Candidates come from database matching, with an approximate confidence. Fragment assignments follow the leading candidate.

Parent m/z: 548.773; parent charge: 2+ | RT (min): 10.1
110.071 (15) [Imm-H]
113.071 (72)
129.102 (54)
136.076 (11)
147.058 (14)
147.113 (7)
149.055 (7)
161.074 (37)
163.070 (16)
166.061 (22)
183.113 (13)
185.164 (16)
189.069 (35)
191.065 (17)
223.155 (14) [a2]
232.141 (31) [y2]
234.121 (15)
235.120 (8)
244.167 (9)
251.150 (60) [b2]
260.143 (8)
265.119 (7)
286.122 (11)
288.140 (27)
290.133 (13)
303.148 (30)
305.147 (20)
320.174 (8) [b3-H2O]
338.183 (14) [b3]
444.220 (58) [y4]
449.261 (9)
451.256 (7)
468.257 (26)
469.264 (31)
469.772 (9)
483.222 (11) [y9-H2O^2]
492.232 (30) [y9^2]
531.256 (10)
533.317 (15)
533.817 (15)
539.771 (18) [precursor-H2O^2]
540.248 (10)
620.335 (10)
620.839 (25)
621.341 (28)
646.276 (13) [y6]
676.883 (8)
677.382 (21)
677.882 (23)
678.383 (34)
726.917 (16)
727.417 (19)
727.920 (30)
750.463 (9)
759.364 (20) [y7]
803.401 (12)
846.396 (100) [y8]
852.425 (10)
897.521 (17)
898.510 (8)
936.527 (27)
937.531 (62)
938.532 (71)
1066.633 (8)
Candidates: {"LHSISDPDGR": "99%"}
Modified residues: none; Monoisotopic mass: 1095.5309 Da; Bonds covered: 6 of 9; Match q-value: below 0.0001; Measured neutral mass: 1095.531 Da; Residues the ladder does not order: S5-D6, P7-D8, G9-R10

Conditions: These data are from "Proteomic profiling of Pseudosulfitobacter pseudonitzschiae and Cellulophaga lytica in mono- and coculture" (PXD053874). Species in the dataset: Cellulophaga lytica and Pseudosulfitobacter pseudonitzschiae. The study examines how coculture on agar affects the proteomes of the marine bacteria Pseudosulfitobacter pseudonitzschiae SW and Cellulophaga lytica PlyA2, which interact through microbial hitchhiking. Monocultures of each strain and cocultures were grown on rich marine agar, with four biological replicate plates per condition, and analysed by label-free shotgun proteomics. Experimental condition: material: cells from agar colonies; medium: RMAR agar (1.2% agar). The proteins underwent trypsin digestion. Instrument and fragmentation method: Orbitrap Exploris 480, HCD.